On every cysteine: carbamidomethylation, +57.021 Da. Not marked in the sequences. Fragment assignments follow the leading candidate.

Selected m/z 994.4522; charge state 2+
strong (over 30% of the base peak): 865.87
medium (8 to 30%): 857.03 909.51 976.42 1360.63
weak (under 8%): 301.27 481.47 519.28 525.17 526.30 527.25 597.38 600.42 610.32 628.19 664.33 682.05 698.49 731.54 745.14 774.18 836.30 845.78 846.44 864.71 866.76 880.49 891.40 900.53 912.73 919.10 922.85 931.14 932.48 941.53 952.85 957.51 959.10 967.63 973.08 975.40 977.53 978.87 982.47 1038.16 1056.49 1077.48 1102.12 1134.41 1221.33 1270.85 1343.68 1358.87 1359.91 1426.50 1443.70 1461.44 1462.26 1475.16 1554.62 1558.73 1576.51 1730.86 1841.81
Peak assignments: y4 (526.30); y5 +A (597.38); y6 +T (698.49); y8 +SF (932.48); y10 +MA (1134.41); y12 +PE (1360.63); y16^2 (865.87); y17^2 +S (909.51); b7 (628.19); b11 (1056.49); y16-18^2 (857.03); y17-18^2 (900.53); b7-18 (610.32); b10-18 (967.63); a7 (600.42)
Assignment: GLSPGDTPEMASFTAYTDK, 0.99
PTMs: none | Theoretical neutral mass: 1986.8881 Da | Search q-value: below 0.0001 | Neutral mass: 1986.890 Da

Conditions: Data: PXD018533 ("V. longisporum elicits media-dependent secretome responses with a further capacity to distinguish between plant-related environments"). This sample is of Verticillium longisporum origin. Experimental condition: strain: Vl43; material: culture supernatant (exoproteome); medium: simulated xylem medium; time: 4 days in test medium after 4 days pre-culture. Proteolysis was carried out with trypsin. Which instrument and fragmentation? LTQ Orbitrap Velos and CID. Fragments were measured at unit resolution, so match them within 0.5 m/z.